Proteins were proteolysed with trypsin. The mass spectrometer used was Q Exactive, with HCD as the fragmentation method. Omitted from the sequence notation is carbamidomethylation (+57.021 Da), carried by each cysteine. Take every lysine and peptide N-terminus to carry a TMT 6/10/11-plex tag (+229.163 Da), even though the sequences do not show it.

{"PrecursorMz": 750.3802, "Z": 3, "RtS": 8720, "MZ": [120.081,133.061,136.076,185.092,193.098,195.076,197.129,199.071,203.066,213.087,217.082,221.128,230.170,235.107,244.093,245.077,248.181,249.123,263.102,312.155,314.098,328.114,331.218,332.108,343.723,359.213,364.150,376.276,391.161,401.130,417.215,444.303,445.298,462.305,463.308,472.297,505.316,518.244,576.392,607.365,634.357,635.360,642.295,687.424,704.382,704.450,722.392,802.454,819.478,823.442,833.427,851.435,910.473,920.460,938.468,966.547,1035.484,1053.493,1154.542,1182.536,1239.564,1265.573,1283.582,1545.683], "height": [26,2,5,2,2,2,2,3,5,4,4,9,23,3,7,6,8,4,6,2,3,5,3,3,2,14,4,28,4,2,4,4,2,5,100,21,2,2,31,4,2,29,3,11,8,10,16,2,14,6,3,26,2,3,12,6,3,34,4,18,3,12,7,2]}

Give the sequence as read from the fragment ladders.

The precursor's neutral mass is 2248.119 Da, given m/z 750.3802 and charge 3+.

y ions: C-terminus first, starting mass water plus a proton (19.018):
y1 376.276: +357.258 = K(+229.16)
y2 463.308: +87.032 = S
y3 576.392: +113.084 = L/I
y4 704.450: +128.058 = Q
y5 819.478: +115.028 = D
y6 966.547: +147.069 = F
MH+ minus the last y ion: 1282.58 = an unread stretch

b ladder (N-terminus first), start = proton (1.007):
b1 359.213: +358.206 = E with the terminal +229.16
b2 472.297: +113.084 = L/I
b3 635.360: +163.063 = Y
b4 722.392: +87.032 = S
b5 851.435: +129.043 = E
b6 938.468: +87.033 = S
b7 1053.493: +115.025 = D
b8 1182.536: +129.043 = E
b9 1283.582: +101.046 = T
b11 1545.683: +262.101 = maybe D + F; order not shown

The spectrum is assigned to ELYSESDETFDQISK, calculated mass 2248.115 Da. Caveat: nothing in these steps tells L from I.

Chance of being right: 0.99
Identified fragments:
  120.08 F immonium
  136.08 Y immonium
  199.07 int SE-H2O
  203.07 int SD
  217.08 int SE
  221.13 int TF-CO
  230.17 intact tag
  235.11 int FD-CO
  244.09 int DQ
  245.08 int DE
  249.12 int TF
  263.10 int FD
  314.10 int ESD-H2O
  331.22 a1
  332.11 int ESD
  343.72 y4-H2O²⁺
  359.21 b1
  364.15 int TFD
  376.28 y1
  391.16 int FDQ
  444.30 a2
  445.30 y2-H2O
  463.31 y2
  472.30 b2
  576.39 y3
  607.37 a3
  635.36 b3
  687.42 y4-NH3
  704.38 b4-H2O
  704.45 y4
  722.39 b4
  802.45 y5-NH3
  819.48 y5
  823.44 a5
  833.43 b5-H2O
  851.44 b5
  910.47 a6
  920.46 b6-H2O
  938.47 b6
  966.55 y6
  1035.48 b7-H2O
  1053.49 b7
  1154.54 a8
  1182.54 b8
  1265.57 b9-H2O
  1283.58 b9
  1545.68 b11